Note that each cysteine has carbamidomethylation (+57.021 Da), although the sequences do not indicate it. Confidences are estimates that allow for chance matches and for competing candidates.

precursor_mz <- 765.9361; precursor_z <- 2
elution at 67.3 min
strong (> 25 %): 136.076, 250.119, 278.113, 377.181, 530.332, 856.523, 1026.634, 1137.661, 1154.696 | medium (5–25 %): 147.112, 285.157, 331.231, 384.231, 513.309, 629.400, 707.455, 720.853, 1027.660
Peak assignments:
* 147.112 = y1 +K
* 331.231 = y2 +K(+56.03)
* 530.332 = y4 +QA
* 629.400 = y5 +V
* 856.523 = y7 +NL
* 1026.634 = y9 +GI
* 1154.696 = y10 +Q
* 278.113 = b2 +NY
* 377.181 = b3 +V
* 513.309 = y4-NH3
* 1137.661 = y10-NH3
* 250.119 = a2
* 285.157 = int. VQG
* 136.076 = imm(Y)
Best candidate: NYVQGINLVQAK(+56.03)K [strong, 90%]
Mods: propionylation on K12
Share of listed intensity explained: 88%
Bond coverage: 8 of 12
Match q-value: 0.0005
Protein match: Large ribosomal subunit protein bL12m (Mrpl12, Q9DB15)
Location: 154-166
Observed mass: 1529.858 Da
Order not fixed by the main ion series: N1-Y2, G5-I6, N7-L8, Q10-A11

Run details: The material is from Mus musculus. The study follows how protein lysine acetylation changes during differentiation of mouse 3T3-L1 preadipocytes into mature adipocytes. Cells were sampled at the start of differentiation (day 0), an intermediate stage (day 5) and a terminal stage (day 10) in triplicate, and acetylated peptides were enriched and quantified label-free. Digest: trypsin. Spectrometer: Q Exactive HF.